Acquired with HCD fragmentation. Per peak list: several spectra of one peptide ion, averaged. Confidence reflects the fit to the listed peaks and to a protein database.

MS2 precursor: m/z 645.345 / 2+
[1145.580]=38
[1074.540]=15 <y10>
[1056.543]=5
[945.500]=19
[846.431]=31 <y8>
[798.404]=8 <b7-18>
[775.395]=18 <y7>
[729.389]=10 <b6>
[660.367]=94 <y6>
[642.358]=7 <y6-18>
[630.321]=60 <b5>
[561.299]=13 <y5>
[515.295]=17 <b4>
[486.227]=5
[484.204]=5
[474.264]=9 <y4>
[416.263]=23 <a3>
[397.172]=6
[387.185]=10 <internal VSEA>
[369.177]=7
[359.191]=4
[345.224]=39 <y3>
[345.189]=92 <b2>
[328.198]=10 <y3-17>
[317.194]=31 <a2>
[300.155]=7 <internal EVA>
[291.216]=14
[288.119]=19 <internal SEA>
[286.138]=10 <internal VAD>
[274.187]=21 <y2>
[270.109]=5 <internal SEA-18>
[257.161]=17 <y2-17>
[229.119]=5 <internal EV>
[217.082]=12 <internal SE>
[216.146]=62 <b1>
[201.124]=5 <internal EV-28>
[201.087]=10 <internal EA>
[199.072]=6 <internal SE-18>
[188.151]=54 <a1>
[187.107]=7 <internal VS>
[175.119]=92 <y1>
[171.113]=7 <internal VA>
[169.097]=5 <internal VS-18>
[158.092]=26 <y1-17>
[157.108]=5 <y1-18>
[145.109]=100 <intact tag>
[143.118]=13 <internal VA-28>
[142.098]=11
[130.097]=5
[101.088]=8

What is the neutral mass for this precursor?
A neutral mass of 1288.675 Da follows from (m/z − 1.00728) × 2.

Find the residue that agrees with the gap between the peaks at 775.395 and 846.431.
The spacing comes out at 71.036. That corresponds to alanine (A), residue mass 71.037.

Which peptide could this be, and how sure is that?
(+144.10)-AEVADVSEAVR
Conf.: 99%

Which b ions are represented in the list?
b1, b2, b4, b5 and b6.